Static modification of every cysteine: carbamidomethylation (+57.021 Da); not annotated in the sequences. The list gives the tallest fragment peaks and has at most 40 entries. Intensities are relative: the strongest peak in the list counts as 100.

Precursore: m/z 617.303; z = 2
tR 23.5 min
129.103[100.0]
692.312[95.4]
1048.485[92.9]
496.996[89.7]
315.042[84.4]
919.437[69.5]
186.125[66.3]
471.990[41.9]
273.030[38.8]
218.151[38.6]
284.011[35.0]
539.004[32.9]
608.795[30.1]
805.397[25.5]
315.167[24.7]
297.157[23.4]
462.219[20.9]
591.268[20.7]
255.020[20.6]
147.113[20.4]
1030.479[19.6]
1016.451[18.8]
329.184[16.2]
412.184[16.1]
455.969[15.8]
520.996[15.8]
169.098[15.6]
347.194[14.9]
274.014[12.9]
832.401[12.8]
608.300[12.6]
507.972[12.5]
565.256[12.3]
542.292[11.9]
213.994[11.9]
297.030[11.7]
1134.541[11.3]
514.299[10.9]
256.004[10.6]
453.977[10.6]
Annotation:
ion	m/z
y1	147.113
y2	218.151
y3	347.194
y4	462.219
y5	591.268
y6	692.312
y7	805.397
y8	919.437
y9	1048.485
b2	186.125
b3	315.167
b5	542.292
b9	1016.451
y1-H2O	129.103
y3-H2O	329.184
y9-H2O	1030.479
b2-NH3	169.098
b3-H2O	297.157
b4-NH3	412.184
a5	514.299
prec-H2O++	608.300
prec-NH3++	608.795
Candidate peptides:
* GKENITEDEAK: 99%
PTMs: none | Calculated mass: 1232.5885 Da | Intensity explained: 61% | Bonds covered: 9 of 10 | Neutral mass: 1232.591 Da | Order taken from the database: G1-K2

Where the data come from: Source organism: Homo sapiens. Note that fragmentation was by HCD.